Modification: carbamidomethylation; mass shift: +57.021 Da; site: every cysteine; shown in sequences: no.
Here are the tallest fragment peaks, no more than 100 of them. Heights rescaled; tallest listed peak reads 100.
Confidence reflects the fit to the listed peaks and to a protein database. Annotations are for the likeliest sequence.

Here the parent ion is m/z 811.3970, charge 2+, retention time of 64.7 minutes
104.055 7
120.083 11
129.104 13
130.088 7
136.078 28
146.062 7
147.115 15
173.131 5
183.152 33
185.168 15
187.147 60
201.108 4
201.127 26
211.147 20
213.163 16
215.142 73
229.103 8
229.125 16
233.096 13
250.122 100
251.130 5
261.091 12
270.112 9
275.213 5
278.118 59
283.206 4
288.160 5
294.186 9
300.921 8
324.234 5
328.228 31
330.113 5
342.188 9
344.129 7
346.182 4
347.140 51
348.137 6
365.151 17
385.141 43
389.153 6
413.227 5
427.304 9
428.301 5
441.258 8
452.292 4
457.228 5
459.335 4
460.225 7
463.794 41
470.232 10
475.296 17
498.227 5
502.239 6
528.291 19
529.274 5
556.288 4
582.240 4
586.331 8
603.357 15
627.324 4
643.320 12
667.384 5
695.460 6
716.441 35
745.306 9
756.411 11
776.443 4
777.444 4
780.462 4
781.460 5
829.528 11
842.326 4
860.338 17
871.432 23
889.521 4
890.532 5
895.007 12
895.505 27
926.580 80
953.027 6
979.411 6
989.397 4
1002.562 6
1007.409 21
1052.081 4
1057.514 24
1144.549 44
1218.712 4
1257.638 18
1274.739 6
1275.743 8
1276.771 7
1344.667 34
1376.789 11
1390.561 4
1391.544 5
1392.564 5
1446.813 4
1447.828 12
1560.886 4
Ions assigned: y1 = 147.115 | y2 = 294.186 | y3 = 441.258 | y4 = 528.291 | y5 = 643.320 | y6 = 756.411 | y7 = 871.432 | y8 = 1057.514 | y9 = 1144.549 | y10 = 1257.638 | y11 = 1344.667 | b2 = 278.118 | b3 = 365.151 | y1-H2O = 129.104 | y1-NH3 = 130.088 | b2-NH3 = 261.091 | b3-H2O = 347.140 | b4-H2O = 460.225 | a2 = 250.122 | int. SLS = 288.160 | int. SWD = 389.153 | int. LSWD = 502.239 | imm. F = 120.083 | imm. Y = 136.078
Shortlist: {"NYSLSWDIDSFFK": "good, 90%"}
Modified residues: none
Chemical formula: C77H104N16O23
Monoisotopic mass: 1620.7460 Da
Precursor error: +20.6 ppm
Matched intensity: 36%
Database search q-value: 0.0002
Measured neutral mass: 1620.779 Da
Stretches of unproven order: N1-Y2
Probable co-eluting peptide: TLIVVDPMLATGGSAILAMDALKK, charge 3, m/z 810.14; its peaks: b2 = 215.142 | y2 = 275.213 | b3 = 328.228 | y4 = 459.335 | y7 = 776.443 | y13 = 1274.739 | y15 = 1446.813

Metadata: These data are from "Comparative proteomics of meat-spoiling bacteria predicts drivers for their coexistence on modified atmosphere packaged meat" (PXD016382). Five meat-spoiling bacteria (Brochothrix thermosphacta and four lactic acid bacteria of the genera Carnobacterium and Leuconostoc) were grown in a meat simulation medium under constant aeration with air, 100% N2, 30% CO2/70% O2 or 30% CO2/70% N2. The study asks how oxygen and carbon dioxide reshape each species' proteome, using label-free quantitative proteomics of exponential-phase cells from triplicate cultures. Experimental condition: material: bacterial cells; medium: meat simulation medium; time: exponential growth phase. The sample was digested using trypsin. The measurements used Q Exactive HF-X as the mass spectrometer and HCD for fragmentation.